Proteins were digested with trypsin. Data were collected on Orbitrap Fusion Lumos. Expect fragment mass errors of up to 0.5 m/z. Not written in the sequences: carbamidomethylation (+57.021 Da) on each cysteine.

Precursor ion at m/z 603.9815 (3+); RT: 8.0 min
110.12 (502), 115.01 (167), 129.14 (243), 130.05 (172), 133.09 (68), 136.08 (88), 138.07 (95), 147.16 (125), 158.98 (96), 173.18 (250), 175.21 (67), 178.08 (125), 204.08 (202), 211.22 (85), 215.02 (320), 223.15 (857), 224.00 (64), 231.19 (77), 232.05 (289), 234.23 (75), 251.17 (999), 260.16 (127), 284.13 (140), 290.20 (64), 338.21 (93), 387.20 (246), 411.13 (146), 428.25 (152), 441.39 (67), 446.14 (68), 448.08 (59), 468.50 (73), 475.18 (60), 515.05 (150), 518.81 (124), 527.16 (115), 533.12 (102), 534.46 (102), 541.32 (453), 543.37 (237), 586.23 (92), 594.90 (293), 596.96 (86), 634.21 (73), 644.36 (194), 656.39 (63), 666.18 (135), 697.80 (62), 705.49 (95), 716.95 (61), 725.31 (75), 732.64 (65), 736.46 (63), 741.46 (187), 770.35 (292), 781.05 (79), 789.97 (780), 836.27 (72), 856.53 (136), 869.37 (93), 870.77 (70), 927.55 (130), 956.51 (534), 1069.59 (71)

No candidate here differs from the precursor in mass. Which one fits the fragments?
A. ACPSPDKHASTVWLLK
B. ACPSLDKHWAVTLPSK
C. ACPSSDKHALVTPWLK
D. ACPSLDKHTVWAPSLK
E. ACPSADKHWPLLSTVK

Candidate C. How many b and y ions does each candidate match? 6 for A, 7 for B, 16 for C, 9 for D and 7 for E.

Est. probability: 99%
Fragment assignments:
* 789.97 = y14^2
* 110.12 = imm H
* 232.05 = b2
* 129.14 = y1-18
* 543.37 = y4
* 204.08 = a2
* 644.36 = y5
* 741.46 = y13^2
* 428.25 = y3-18
* 856.53 = y7
* 927.55 = y8
* 260.16 = y2
* 147.16 = y1
* 527.16 = y14^3
* 534.46 = b10^2
* 533.12 = y9^2
* 158.98 = imm W
* 596.96 = y10^2
* 781.05 = y14-18^2
* 725.31 = y6-18
* 634.21 = b12^2
* 446.14 = y3
* 697.80 = y12^2
* 475.18 = a5